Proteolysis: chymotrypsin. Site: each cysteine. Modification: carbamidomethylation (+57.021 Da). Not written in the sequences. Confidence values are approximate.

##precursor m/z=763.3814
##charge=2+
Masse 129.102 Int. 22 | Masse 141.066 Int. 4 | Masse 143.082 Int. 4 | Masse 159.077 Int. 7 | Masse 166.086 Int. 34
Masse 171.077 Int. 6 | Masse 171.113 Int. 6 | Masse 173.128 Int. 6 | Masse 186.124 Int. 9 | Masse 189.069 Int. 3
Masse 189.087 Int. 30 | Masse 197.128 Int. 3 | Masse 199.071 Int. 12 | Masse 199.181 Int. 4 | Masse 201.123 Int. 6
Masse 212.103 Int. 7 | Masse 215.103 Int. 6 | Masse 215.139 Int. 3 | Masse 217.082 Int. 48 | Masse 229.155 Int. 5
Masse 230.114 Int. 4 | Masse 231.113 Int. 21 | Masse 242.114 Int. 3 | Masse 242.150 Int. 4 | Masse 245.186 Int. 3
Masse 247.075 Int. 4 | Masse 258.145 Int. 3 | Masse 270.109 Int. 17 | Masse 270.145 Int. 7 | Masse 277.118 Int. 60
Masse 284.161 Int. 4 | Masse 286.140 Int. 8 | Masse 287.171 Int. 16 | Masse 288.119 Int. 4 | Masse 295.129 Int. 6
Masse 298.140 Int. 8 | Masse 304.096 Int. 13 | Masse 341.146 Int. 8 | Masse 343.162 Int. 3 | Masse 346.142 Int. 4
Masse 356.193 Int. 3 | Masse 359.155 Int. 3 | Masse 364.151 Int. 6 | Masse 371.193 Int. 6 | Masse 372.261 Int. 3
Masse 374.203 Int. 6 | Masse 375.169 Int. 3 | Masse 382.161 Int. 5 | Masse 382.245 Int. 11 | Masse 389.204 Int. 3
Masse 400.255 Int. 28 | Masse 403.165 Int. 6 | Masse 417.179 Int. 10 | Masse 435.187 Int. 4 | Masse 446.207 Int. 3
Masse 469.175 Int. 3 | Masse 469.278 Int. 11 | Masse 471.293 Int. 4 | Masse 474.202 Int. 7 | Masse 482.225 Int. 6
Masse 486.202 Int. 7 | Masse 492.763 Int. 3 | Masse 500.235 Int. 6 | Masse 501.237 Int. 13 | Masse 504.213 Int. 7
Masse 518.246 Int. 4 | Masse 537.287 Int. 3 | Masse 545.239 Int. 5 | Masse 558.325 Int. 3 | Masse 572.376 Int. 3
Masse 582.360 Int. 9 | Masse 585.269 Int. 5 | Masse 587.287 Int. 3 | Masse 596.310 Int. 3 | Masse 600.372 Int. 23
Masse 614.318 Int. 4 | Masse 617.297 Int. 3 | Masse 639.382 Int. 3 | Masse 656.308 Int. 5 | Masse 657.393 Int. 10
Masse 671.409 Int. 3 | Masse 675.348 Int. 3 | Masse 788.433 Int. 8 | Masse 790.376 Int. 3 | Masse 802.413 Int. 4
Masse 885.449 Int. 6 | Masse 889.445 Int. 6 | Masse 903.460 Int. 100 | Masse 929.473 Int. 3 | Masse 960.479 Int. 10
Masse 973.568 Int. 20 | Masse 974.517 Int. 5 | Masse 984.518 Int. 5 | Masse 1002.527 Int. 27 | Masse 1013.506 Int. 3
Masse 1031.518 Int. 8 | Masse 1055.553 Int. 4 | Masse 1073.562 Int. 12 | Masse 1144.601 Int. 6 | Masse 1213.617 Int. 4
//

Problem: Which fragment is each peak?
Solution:
- 166.086: y1
- 295.129: y2
- 382.161: y3
- 159.077: b2
- 287.171: b3
- 400.255: b4
- 600.372: b6
- 657.393: b7
- 788.433: b8
- 903.460: b9
- 1002.527: b10
- 1073.562: b11
- 537.287: b11^2
- 1144.601: b12
- 277.118: y2-18
- 364.151: y3-18
- 435.187: y4-18
- 675.348: y13-18^2
- 141.066: b2-18
- 270.145: b3-17
- 382.245: b4-18
- 469.278: b5-18
- 582.360: b6-18
- 639.382: b7-18
- 885.449: b9-18
- 984.518: b10-18
- 492.763: b10-18^2
- 1055.553: b11-18
- 1213.617: b13-18
- 372.261: a4
- 572.376: a6
- 143.082: int AA
- 171.113: int IG
- 173.128: int IS-28
- 186.124: int GK
- 189.069: int GM
- 189.087: int SE-28
- 199.071: int SE-18
- 201.123: int IS
- 212.103: int AAS-18
- 215.103: int DV
- 217.082: int SE
- 230.114: int AAS
- 242.150: int VAA
- 247.075: int MD
- 258.145: int SIG
- 270.109: int ASE-18
- 286.140: int DVA
- 288.119: int ASE
- 304.096: int GMD
- 346.142: int MDV
- 359.155: int AASE
- 403.165: int GMDV
- 417.179: int IGMD

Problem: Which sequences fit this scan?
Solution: TGKISIGMDVAASEF
Estimated probability: 99%